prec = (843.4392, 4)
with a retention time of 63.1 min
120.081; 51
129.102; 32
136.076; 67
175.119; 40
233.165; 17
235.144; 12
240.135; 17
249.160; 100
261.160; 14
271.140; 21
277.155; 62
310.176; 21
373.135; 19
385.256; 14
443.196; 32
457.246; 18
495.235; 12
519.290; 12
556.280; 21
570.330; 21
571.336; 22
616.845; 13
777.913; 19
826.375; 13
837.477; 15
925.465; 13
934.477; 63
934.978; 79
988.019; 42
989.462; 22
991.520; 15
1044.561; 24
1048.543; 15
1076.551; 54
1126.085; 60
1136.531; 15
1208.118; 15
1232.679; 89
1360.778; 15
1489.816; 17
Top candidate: VM[Oxidation]KGVDDLDFFIGDEAIEKPTYATKWPIR
Confidence: 90%
Modified residues: oxidation on M2
Explained intensity: 40%
Backbone bonds with an ion: 11 of 28
Source protein: Actin-related protein 3 (ACTR3, P61158)
Location: 51-79
Organism: Homo sapiens
Fragment ions:
y1 175.119
y3 385.256
y4 571.336
y10 1232.679
y10++ 616.845
y11 1360.778
y12 1489.816
y14++ 837.477
y17++ 988.019
y18++ 1044.561
b9 989.462
b9++ 495.235
b10 1136.531
b9-CH4SO 925.465
internal-GDEA 373.135
imm(F) 120.081
imm(Y) 136.076

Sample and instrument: Organism(s): Homo sapiens. Conditions of this sample: clinical group: histologically normal; time: adult; material: natural killer cells; extract: basic reversed-phase peptide fractionation; method: basic reversed-phase fractionation, LTQ Orbitrap Elite; fraction: 20. Protease for the digest: trypsin. The data were collected using HCD fragmentation.